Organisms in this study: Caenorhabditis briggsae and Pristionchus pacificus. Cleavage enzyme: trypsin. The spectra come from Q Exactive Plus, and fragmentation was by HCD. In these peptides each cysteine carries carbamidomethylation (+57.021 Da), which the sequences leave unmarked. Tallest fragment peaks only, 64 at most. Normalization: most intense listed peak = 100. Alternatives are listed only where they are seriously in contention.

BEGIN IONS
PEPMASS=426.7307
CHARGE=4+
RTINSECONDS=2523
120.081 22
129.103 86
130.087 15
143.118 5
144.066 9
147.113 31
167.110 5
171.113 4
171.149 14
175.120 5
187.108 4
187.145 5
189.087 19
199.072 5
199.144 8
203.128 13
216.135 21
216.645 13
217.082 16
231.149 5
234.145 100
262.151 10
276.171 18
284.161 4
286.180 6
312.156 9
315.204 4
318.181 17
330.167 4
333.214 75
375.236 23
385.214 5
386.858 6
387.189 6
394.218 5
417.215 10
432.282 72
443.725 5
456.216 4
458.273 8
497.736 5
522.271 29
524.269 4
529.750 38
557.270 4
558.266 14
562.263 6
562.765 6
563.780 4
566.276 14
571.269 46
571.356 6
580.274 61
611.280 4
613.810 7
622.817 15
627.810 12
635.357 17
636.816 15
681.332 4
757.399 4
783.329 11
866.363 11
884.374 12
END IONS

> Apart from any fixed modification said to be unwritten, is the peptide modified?
None.

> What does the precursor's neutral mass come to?
1702.894 Da, which is the difference m/z − 1.00728 multiplied by 4.

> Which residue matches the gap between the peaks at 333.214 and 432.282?
The gap is 99.068, which matches valine (V), residue mass 99.068.

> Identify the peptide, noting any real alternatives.
FKGTVSHEGDTLVVSK, 99%

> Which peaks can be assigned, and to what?
234.145 y2+
129.103 y1-H2O+
333.214 y3+
432.282 y4+
580.274 b11++
571.269 b11-H2O++
529.750 b10++
147.113 y1+
120.081 imm. F
216.135 y2-H2O+
189.087 internal DT-CO
276.171 b2+
217.082 internal DT
130.087 y1-NH3+
636.816 b12++
171.149 internal VV-CO
216.645 y4++
627.810 b12-H2O++
417.215 b4-NH3+
312.156 internal DTL-H2O
199.144 internal VV
387.189 b11+++
443.725 b8++
199.072 internal DT-H2O
167.110 y3++
757.399 b7+
187.108 internal VS
330.167 internal DTL
315.204 y3-H2O+

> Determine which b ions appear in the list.
b2, b7, b8, b10, b11 and b12.

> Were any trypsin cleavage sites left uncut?
n = 1; after K2.

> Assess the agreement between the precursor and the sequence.
The calculated m/z comes out at 426.7295, for an error of +2.8 ppm.

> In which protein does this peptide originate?
Glyceraldehyde-3-phosphate dehydrogenase (WBGene00102337, A0A2A6CVU0, Pristionchus pacificus), residues 56 to 71.